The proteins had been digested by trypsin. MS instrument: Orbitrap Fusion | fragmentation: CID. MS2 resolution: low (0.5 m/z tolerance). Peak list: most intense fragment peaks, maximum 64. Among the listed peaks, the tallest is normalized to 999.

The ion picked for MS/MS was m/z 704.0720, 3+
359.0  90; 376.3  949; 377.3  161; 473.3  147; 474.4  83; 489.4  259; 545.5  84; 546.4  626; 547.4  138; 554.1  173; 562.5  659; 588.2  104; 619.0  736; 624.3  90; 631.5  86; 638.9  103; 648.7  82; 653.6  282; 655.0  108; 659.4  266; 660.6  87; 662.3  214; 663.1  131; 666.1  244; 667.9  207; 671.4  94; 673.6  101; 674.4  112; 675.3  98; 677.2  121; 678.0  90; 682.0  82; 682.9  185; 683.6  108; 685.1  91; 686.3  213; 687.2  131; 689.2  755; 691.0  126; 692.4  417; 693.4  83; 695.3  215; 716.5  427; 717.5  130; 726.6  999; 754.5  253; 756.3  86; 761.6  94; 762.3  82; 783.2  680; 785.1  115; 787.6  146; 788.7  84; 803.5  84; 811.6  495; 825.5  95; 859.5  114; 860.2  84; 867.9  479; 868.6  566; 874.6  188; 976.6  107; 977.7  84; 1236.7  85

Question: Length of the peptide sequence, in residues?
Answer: Its length is 15 residues.

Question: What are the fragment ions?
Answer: y1 +K[TMT6plex] 376.3 | y2 +K[Acetyl] 546.4 | y3 +L 659.4 | y4 +G 716.5 | y5 +A 787.6 | y6 +S 874.6 | y10²⁺ 674.4 | b7 976.6 | b8²⁺ +F 562.5 | b9 +I 1236.7 | b9²⁺ 619.0 | b10²⁺ +S 662.3 | b12²⁺ +AG 726.6 | b13²⁺ +L 783.2 | b14²⁺ +K[Acetyl] 867.9 | y1 isotope 377.3 | y2 isotope 547.4 | y3 isotope 660.6 | y4 isotope 717.5 | y5 isotope 788.7 | b7 isotope 977.7

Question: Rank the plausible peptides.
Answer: [TMT6plex]-DYSAPVNFISAGLK[Acetyl]K[TMT6plex]
Est. probability: 0.99
Could also be: n/a